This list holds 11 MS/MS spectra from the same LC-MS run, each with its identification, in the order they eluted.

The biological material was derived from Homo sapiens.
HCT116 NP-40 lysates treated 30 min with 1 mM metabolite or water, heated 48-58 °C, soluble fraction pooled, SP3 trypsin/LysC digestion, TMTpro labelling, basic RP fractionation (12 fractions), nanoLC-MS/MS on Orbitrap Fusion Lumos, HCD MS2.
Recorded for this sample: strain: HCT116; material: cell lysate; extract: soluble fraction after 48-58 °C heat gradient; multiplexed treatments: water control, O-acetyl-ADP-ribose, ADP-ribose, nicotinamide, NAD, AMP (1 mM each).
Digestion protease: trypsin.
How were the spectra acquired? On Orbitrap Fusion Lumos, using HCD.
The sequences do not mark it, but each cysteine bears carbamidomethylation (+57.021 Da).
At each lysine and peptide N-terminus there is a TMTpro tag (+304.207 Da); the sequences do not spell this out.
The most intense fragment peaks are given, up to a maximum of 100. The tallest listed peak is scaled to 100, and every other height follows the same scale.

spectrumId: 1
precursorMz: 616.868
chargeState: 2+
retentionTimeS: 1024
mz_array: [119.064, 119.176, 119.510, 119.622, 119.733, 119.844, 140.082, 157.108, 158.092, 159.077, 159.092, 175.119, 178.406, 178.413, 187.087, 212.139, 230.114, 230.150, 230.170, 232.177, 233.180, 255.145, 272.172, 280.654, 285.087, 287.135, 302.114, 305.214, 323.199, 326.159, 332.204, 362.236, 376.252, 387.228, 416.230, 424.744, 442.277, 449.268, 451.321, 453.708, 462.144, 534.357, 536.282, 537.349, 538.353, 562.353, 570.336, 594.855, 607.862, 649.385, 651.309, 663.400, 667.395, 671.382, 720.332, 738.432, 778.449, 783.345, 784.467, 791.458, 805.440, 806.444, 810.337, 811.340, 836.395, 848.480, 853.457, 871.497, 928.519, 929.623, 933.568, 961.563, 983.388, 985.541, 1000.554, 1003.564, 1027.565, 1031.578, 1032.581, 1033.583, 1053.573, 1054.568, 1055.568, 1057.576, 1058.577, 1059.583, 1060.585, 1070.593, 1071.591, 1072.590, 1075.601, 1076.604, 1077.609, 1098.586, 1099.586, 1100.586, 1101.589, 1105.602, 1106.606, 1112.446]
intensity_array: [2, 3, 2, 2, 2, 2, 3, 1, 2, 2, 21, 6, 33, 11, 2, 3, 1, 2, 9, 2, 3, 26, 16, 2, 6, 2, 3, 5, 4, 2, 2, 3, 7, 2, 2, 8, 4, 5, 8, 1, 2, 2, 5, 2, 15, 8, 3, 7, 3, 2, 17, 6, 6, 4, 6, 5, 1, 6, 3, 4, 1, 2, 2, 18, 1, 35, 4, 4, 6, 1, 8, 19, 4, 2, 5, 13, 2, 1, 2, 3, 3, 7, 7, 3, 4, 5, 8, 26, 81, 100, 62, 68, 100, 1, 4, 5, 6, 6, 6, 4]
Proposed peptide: GSITQGIPR
Reliability: 0.99
Close rivals: n/a
Ions assigned: {"848.480": "b6", "255.145": "y2-NH3", "961.563": "b7", "272.172": "y2", "562.353": "b3", "933.568": "a7", "663.400": "b4", "175.119": "y1", "305.214": "whole tag", "449.268": "b2", "442.277": "y4", "791.458": "b5", "871.497": "y8", "671.382": "y6", "362.236": "b1", "607.862": "prec-H2O 2+", "570.336": "y5", "784.467": "y7", "534.357": "a3", "158.092": "y1-NH3", "157.108": "y1-H2O"}

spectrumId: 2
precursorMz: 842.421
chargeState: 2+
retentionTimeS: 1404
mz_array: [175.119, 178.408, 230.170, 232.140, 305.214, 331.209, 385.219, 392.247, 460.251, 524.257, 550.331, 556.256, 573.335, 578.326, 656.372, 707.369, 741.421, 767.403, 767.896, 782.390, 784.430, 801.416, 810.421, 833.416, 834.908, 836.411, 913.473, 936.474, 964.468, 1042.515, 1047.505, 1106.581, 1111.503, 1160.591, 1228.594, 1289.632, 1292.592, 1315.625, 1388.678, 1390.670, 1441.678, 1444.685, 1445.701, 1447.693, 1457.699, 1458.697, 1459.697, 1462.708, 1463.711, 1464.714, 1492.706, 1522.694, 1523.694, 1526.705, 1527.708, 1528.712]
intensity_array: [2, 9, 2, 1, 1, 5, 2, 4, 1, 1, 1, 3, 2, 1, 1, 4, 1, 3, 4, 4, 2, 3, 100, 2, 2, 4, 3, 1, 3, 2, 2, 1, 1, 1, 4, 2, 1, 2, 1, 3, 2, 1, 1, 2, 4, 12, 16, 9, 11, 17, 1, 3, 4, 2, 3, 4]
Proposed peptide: SWEEQM(+15.99)IEVGR
Reliability: 0.90
Close rivals: n/a
Ions assigned: {"810.421": "prec-CH4SO 2+", "331.209": "y3", "1228.594": "y10-CH4SO", "707.369": "b3", "392.247": "b1", "836.411": "b4", "964.468": "b5", "913.473": "y8-CH4SO", "1047.505": "b6-CH4SO", "175.119": "y1", "833.416": "prec-H2O 2+", "1289.632": "b8-CH4SO", "784.430": "y7-CH4SO", "573.335": "y5", "1042.515": "y9-CH4SO", "232.140": "y2", "305.214": "whole tag", "578.326": "b2", "936.474": "a5", "460.251": "y4", "1111.503": "b6", "550.331": "a2", "1492.706": "b10-NH3", "656.372": "y6-CH4SO", "1160.591": "b7-CH4SO", "1292.592": "y10"}

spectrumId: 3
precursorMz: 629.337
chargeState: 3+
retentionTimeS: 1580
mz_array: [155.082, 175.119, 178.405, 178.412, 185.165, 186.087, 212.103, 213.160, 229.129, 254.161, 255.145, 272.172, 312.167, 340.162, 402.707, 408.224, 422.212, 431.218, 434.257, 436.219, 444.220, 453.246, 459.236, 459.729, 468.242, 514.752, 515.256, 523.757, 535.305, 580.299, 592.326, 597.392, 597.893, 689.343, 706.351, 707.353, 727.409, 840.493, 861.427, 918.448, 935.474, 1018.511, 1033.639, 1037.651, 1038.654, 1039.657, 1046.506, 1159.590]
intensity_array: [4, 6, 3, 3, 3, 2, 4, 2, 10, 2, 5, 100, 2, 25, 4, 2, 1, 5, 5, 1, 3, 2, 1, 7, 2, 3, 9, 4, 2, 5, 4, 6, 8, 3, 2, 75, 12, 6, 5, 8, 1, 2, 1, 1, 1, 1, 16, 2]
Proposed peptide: ETGDPGGQLVLAGDPR
Reliability: 0.99
Close rivals: n/a
Ions assigned: {"272.172": "y2", "707.353": "b4", "340.162": "PGGQ internal", "1046.506": "b8", "727.409": "y7", "515.256": "y5", "918.448": "b7", "175.119": "y1", "840.493": "y8", "434.257": "b1", "255.145": "y2-NH3", "861.427": "b6", "155.082": "PG internal", "592.326": "b3", "212.103": "PGG internal", "185.165": "LV-CO internal", "689.343": "b4-H2O", "444.220": "y4", "453.246": "PGGQL internal", "186.087": "GQ internal", "1159.590": "b9", "213.160": "LV internal", "535.305": "b2", "254.161": "y2-H2O", "1018.511": "a8"}

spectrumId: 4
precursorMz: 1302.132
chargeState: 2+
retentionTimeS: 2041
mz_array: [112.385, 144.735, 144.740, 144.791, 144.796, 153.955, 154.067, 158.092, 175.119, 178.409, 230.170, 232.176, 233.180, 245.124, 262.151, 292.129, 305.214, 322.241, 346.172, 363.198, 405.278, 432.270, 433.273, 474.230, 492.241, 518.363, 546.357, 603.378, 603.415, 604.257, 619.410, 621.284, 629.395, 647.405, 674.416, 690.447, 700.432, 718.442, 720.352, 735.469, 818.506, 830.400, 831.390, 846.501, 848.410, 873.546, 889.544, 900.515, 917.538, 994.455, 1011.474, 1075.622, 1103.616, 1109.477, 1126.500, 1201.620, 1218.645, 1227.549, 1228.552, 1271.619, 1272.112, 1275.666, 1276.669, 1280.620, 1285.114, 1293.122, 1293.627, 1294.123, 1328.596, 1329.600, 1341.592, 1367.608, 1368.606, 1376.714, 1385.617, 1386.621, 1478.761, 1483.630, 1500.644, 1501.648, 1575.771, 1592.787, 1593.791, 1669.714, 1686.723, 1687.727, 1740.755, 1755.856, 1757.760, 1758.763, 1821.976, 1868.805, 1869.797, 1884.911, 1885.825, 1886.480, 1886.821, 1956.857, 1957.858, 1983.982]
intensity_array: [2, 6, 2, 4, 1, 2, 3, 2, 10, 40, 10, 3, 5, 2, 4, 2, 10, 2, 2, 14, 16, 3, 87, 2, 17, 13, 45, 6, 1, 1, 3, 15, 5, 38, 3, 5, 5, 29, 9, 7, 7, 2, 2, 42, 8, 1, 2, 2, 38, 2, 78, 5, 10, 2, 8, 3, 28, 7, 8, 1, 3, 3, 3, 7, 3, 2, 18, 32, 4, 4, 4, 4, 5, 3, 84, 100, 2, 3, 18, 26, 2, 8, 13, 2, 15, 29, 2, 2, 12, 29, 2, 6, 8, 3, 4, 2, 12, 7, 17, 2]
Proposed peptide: QITAQAWDGTTDYQVEETSR
Reliability: 0.99
Close rivals: n/a
Ions assigned: {"1386.621": "y12 13C", "433.273": "b1", "1385.617": "y12", "1011.474": "y8", "546.357": "b2", "846.501": "b5", "647.405": "b3", "917.538": "b6", "1294.123": "prec-NH3 2+ 13C", "1687.727": "y14 13C", "718.442": "b4", "1218.645": "b8", "1501.648": "y13 13C", "1500.644": "y13", "1293.627": "prec-NH3 2+", "492.241": "y4", "405.278": "a1", "621.284": "y5", "1686.723": "y14", "363.198": "y3", "518.363": "a2", "1593.791": "b12 13C", "1757.760": "y15", "1103.616": "b7", "305.214": "whole tag", "175.119": "y1", "720.352": "y6", "1126.500": "y9", "1869.797": "y16-NH3 13C", "1592.787": "b12", "1228.552": "y10 13C", "848.410": "y7", "1227.549": "y10", "1956.857": "y17", "818.506": "a5", "1868.805": "y16-NH3", "1368.606": "y12-H2O 13C", "629.395": "b3-H2O", "690.447": "a4", "700.432": "b4-H2O", "1075.622": "a7", "262.151": "y2", "1329.600": "y11 13C", "1885.825": "y16", "1328.596": "y11", "1367.608": "y12-H2O", "1276.669": "b9 13C", "619.410": "a3", "1483.630": "y13-NH3", "1275.666": "b9", "1201.620": "b8-NH3", "1376.714": "b10", "889.544": "a6", "1755.856": "b13", "1109.477": "y9-NH3", "346.172": "y3-NH3", "1575.771": "b12-NH3", "245.124": "y2-NH3", "994.455": "y8-NH3", "831.390": "y7-NH3", "1293.122": "prec-H2O 2+", "292.129": "YQ internal", "158.092": "y1-NH3", "900.515": "b6-NH3", "830.400": "y7-H2O", "474.230": "y4-H2O", "604.257": "y5-NH3"}

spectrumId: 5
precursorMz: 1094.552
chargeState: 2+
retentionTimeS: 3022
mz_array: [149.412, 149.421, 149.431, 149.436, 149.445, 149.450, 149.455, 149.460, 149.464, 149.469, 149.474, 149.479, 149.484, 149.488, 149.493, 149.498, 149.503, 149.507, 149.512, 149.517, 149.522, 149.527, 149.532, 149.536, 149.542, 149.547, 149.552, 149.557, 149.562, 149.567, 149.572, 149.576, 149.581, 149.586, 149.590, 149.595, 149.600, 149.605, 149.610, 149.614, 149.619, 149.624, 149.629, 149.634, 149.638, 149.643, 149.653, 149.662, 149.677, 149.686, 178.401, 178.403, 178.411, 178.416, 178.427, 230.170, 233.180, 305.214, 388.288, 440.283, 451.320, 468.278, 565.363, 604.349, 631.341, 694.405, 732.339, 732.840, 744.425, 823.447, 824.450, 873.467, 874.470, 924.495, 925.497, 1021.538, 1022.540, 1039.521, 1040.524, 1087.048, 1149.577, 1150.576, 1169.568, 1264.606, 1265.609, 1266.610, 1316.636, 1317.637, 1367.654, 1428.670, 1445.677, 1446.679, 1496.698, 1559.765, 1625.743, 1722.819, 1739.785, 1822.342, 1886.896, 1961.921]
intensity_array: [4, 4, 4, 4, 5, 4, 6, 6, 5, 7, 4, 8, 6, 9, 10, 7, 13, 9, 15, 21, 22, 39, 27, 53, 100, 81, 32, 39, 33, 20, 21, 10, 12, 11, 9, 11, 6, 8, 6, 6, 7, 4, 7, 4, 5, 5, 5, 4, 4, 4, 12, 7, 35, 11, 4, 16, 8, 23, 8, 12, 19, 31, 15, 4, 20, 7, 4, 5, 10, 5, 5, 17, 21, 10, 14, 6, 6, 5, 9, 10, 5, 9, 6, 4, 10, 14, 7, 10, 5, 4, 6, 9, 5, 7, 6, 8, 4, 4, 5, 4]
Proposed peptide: YYLEFEDTEENK
Reliability: 0.90
Close rivals: n/a
Ions assigned: {"468.278": "b1", "305.214": "whole tag", "631.341": "b2", "451.320": "y1", "873.467": "b4", "565.363": "y2", "440.283": "a1", "744.425": "b3", "924.495": "y5", "694.405": "y3", "1039.521": "y6", "823.447": "y4", "1149.577": "b6", "1264.606": "b7"}

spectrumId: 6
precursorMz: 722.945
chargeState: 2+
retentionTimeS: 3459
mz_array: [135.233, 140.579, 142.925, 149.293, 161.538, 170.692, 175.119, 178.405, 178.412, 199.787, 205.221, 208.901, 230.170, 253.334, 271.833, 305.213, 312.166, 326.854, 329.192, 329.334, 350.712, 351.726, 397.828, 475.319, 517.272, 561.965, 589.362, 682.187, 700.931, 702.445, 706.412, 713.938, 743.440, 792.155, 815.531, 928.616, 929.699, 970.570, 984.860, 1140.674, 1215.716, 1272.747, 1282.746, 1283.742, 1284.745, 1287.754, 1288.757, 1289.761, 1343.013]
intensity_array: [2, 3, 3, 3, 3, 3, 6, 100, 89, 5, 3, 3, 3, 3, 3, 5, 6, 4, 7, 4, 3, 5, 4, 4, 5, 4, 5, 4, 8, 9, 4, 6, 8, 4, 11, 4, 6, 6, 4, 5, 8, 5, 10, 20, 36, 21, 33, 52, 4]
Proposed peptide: GINILISTPGR
Reliability: 0.90
Close rivals: n/a
Ions assigned: {"815.531": "b5", "702.445": "b4", "743.440": "y7", "329.192": "y3", "175.119": "y1", "312.166": "y3-NH3", "713.938": "prec-H2O 2+", "970.570": "y9", "589.362": "b3", "305.213": "whole tag", "517.272": "y5", "928.616": "b6", "475.319": "b2"}

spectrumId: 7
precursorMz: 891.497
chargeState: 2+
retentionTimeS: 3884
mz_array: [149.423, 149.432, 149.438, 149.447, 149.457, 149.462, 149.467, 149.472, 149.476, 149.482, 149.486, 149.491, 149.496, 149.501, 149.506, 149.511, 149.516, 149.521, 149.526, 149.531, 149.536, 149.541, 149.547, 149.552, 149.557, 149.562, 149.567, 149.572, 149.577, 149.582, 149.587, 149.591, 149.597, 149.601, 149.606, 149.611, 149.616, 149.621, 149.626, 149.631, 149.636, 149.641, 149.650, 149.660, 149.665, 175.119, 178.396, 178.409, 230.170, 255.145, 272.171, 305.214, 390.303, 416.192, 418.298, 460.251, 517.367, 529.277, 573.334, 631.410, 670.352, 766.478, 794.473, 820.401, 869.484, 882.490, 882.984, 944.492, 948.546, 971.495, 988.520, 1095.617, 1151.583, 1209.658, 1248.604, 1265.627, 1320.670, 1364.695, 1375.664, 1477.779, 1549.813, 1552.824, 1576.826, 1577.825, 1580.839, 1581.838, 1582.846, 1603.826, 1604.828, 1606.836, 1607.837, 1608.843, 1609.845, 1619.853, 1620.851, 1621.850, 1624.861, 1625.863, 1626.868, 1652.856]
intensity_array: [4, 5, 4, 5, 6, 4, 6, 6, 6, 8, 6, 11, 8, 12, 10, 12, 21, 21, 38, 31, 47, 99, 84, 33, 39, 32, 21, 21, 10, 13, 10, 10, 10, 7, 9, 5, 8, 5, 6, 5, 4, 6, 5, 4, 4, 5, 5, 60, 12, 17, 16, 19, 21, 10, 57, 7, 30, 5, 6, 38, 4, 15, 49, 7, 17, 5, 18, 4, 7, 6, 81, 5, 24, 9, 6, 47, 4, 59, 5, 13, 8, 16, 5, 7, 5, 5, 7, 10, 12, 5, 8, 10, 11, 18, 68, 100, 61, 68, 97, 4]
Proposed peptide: LVNYPGFNISTPR
Reliability: 0.99
Close rivals: n/a
Ions assigned: {"988.520": "y9", "1364.695": "y12", "418.298": "b1", "794.473": "b4", "1265.627": "y11", "631.410": "b3", "517.367": "b2", "1151.583": "y10", "390.303": "a1", "305.214": "whole tag", "882.984": "prec-NH3 2+", "255.145": "y2-NH3", "272.171": "y2", "766.478": "a4", "416.192": "PGFN internal", "1209.658": "b8", "460.251": "y4", "948.546": "b6", "1248.604": "y11-NH3", "971.495": "y9-NH3", "573.334": "y5", "882.490": "prec-H2O 2+", "1095.617": "b7", "529.277": "PGFNI internal", "175.119": "y1", "670.352": "y6-NH3"}

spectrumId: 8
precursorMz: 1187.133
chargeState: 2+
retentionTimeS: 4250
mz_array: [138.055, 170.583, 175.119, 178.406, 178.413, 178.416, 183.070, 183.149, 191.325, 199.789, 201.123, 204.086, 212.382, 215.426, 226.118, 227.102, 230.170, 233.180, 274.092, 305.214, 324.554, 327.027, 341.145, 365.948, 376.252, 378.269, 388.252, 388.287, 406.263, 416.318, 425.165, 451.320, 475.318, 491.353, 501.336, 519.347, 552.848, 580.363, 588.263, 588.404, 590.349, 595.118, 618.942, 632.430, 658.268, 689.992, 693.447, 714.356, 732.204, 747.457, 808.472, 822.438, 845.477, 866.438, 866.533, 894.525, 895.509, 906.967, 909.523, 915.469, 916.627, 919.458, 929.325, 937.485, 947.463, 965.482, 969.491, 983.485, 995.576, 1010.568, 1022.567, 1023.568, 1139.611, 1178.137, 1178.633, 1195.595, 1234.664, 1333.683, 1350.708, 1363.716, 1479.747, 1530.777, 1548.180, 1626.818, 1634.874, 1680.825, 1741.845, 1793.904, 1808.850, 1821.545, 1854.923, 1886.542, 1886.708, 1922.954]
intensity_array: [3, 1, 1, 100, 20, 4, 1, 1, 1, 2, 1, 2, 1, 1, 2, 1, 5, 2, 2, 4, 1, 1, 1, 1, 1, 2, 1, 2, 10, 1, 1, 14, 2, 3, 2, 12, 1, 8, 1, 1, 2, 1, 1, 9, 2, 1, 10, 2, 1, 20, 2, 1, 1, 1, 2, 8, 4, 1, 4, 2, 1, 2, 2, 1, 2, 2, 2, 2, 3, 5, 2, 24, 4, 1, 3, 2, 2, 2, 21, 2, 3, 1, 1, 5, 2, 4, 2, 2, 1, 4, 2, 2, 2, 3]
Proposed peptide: TIIDFEPNETTDLEK
Reliability: 0.99
Close rivals: n/a
Ions assigned: {"1023.568": "b6", "1350.708": "y9", "747.457": "b4", "451.320": "y1", "519.347": "b2", "406.263": "b1", "693.447": "y3", "632.430": "b3", "580.363": "y2", "894.525": "b5", "1010.568": "y6", "1626.818": "y11", "305.214": "whole tag", "909.523": "y5", "1139.611": "y7", "1680.825": "b12", "1479.747": "y10", "491.353": "a2", "1922.954": "b14", "1178.633": "prec-NH3 2+", "995.576": "a6", "919.458": "y13-NH3 2+", "1741.845": "y12", "808.472": "y4", "866.533": "a5", "501.336": "b2-H2O", "1793.904": "b13", "658.268": "PNETTD internal", "1234.664": "b8", "378.269": "a1", "1333.683": "y9-NH3", "1363.716": "b9", "1854.923": "y13", "1178.137": "prec-H2O 2+", "227.102": "EP internal", "341.145": "EPN internal"}

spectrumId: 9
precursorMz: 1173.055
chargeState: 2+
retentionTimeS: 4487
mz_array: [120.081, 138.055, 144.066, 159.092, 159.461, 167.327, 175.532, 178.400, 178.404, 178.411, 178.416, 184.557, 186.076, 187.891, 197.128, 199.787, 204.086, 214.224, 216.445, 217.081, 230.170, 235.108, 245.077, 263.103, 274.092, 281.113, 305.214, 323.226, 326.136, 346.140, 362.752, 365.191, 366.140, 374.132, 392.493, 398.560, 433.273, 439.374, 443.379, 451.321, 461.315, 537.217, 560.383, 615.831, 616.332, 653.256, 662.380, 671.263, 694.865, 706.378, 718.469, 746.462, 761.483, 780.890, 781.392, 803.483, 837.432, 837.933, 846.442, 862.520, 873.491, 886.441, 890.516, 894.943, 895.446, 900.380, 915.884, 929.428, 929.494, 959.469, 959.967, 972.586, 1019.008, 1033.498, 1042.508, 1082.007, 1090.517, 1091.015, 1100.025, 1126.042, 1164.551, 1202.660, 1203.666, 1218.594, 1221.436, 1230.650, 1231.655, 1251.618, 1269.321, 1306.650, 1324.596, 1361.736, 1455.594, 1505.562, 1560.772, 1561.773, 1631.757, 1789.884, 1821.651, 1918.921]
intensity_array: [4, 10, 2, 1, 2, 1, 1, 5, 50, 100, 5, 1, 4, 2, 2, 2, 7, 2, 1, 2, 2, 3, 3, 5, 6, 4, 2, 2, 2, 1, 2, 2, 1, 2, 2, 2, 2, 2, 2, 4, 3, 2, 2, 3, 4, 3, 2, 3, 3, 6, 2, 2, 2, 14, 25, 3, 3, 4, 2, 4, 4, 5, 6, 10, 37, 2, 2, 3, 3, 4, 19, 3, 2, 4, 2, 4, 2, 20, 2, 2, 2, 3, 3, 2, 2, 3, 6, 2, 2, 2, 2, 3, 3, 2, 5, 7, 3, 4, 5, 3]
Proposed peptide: RVWGSPGGEGTGDLDEFDF
Reliability: 0.99
Close rivals: n/a
Ions assigned: {"781.392": "b13 2+ 13C", "780.890": "b13 2+", "894.943": "b15 2+", "1561.773": "b13 13C", "890.516": "b5", "263.103": "y2-H2O", "1560.772": "b13", "1082.007": "b18-NH3 2+", "616.332": "b9 2+ 13C", "120.081": "immonium F", "873.491": "b5-NH3", "862.520": "a5", "959.469": "b16 2+", "837.933": "b14 2+ 13C", "281.113": "y2", "615.831": "b9 2+", "1230.650": "b9", "1203.666": "a9 13C", "694.865": "b11 2+", "1455.594": "y14", "837.432": "b14 2+", "461.315": "b1", "803.483": "b4", "1202.660": "a9", "1090.517": "b18 2+", "560.383": "b2", "1164.551": "prec-NH3 2+", "718.469": "a3", "746.462": "b3", "305.214": "whole tag", "159.092": "immonium W"}

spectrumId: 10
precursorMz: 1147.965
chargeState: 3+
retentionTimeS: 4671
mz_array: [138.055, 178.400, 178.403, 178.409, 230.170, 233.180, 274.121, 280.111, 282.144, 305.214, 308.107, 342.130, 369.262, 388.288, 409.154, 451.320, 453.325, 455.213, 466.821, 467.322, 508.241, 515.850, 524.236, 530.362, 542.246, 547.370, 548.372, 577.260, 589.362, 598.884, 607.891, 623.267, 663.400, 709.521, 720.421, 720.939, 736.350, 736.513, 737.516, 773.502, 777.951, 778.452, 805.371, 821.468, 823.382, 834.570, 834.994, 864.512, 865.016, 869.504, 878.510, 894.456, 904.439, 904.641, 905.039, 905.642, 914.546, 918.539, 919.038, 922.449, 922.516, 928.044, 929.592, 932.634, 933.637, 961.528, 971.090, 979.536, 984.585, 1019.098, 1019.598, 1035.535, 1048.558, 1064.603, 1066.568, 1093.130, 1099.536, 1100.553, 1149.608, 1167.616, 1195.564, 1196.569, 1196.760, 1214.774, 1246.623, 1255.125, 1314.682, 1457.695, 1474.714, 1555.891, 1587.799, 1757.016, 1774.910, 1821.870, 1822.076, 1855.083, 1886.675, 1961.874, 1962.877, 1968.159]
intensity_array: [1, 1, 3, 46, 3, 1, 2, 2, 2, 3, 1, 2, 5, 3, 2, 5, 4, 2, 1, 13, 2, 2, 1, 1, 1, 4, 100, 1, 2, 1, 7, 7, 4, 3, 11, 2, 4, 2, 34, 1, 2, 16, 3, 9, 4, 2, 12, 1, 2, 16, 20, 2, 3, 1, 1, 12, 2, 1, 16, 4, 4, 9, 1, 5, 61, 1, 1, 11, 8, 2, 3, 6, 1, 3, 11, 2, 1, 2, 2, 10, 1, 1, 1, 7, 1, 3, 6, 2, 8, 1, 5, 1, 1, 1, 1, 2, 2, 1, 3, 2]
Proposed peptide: KPVPPSPEDLSVICFTSGTTGDPK
Reliability: 0.99
Close rivals: n/a
Ions assigned: {"548.372": "y2", "933.637": "b3", "737.516": "b1", "878.510": "b11 2+", "919.038": "b12-H2O 2+", "869.504": "b11-H2O 2+", "778.452": "b9 2+", "467.322": "b3 2+", "905.642": "a3", "834.994": "b10 2+", "1066.568": "y8", "979.536": "y7", "720.421": "y4", "1167.616": "y9", "821.468": "y5", "928.044": "b12 2+", "1474.714": "y11", "984.585": "b13 2+", "607.891": "b6 2+", "623.267": "PPSPED internal", "1214.774": "b6", "1314.682": "y10", "451.320": "y1", "369.262": "b1 2+", "1587.799": "y12", "922.516": "y6", "663.400": "y3", "305.214": "whole tag", "709.521": "a1", "1064.603": "b14 2+", "1255.125": "y21 2+", "515.850": "b4 2+", "342.130": "PED internal", "274.121": "IC internal", "834.570": "b2", "720.939": "b8 2+", "1457.695": "y11-NH3", "455.213": "PEDL internal", "1855.083": "b12", "508.241": "PPSPE internal", "1968.159": "b13", "1149.608": "y9-H2O", "280.111": "CF-CO internal", "409.154": "CFT internal", "282.144": "PPS internal", "598.884": "b6-H2O 2+", "542.246": "PEDLS internal", "1555.891": "b9", "1246.623": "y21-NH3 2+", "530.362": "y2-H2O", "961.528": "y7-H2O", "1196.760": "b6-H2O", "308.107": "CF internal", "1048.558": "y8-H2O"}

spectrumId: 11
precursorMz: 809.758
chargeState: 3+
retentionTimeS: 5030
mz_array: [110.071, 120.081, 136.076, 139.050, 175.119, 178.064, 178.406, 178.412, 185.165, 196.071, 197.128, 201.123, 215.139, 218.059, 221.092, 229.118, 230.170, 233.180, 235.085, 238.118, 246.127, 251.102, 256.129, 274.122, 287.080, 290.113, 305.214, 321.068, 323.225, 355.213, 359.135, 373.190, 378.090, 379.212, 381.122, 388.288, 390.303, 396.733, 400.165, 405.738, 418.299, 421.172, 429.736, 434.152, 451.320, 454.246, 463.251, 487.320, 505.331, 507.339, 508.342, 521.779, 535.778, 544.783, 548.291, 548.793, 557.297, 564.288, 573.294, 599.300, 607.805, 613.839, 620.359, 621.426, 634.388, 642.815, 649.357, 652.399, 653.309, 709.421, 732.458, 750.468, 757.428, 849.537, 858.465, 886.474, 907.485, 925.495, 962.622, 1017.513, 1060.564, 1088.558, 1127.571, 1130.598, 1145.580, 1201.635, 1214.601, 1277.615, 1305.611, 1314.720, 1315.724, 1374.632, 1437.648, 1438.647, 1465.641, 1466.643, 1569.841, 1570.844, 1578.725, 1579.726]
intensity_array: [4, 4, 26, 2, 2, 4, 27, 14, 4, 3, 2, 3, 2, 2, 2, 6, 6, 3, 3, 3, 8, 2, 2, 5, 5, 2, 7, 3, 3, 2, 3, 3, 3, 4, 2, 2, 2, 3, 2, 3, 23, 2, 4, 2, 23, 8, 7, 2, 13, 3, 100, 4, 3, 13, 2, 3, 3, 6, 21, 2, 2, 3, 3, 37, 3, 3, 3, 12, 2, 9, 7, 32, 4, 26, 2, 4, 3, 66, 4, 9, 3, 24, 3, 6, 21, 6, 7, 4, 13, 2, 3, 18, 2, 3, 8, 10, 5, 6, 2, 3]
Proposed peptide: ISFGTDYGCCIVELGK
Reliability: 0.99
Close rivals: n/a
Ions assigned: {"508.342": "y2", "925.495": "b6", "621.426": "y3", "750.468": "y4", "136.076": "immonium Y", "849.537": "y5", "1088.558": "b7", "451.320": "y1", "418.299": "b1", "1145.580": "b8", "1305.611": "b9", "505.331": "b2", "652.399": "b3", "1466.643": "b10 13C", "709.421": "b4", "1465.641": "b10", "246.127": "CI-CO internal", "305.214": "whole tag", "732.458": "y4-H2O", "229.118": "VE internal", "274.122": "CI internal", "962.622": "y6", "120.081": "immonium F", "1277.615": "a9", "378.090": "GCC internal", "907.485": "b6-H2O", "1438.647": "a10 13C", "1579.726": "b11 13C", "201.123": "VE-CO internal", "634.388": "b3-H2O", "321.068": "CC internal", "1060.564": "a7", "1127.571": "b8-H2O", "373.190": "CIV internal", "390.303": "a1", "218.059": "GC internal", "1437.648": "a10", "421.172": "FGTD internal", "221.092": "YG internal", "1578.725": "b11", "487.320": "b2-H2O", "381.122": "YGC internal", "434.152": "CCI internal"}